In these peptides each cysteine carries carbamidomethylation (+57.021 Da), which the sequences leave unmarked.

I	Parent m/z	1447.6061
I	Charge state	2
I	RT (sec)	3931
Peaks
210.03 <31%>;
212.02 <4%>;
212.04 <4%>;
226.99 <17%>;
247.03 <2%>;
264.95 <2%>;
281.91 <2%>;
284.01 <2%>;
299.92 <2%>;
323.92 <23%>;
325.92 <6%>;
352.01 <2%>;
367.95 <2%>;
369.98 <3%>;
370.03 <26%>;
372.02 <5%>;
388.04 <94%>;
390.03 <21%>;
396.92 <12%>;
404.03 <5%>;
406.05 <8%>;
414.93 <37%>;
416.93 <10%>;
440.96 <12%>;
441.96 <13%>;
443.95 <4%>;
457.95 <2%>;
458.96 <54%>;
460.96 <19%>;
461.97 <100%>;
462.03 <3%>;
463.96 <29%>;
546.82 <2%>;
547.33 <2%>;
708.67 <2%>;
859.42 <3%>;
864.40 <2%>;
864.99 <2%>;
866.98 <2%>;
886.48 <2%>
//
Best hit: no reliable match
Observed mass: 2893.198 Da

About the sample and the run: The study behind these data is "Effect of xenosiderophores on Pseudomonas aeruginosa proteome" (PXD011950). The biological material was derived from Pseudomonas aeruginosa PAO1. Cells lysed by sonication; protein precipitated with ammonium acetate in methanol, reduced, alkylated and digested with trypsin; nanoLC-MS/MS on an EASY-nLC 1000 with a Q Exactive Plus, label-free shotgun proteomics. Experimental condition: strain: PAO1; material: cell lysate; medium: iron-starvation medium. Protein digestion was performed with trypsin.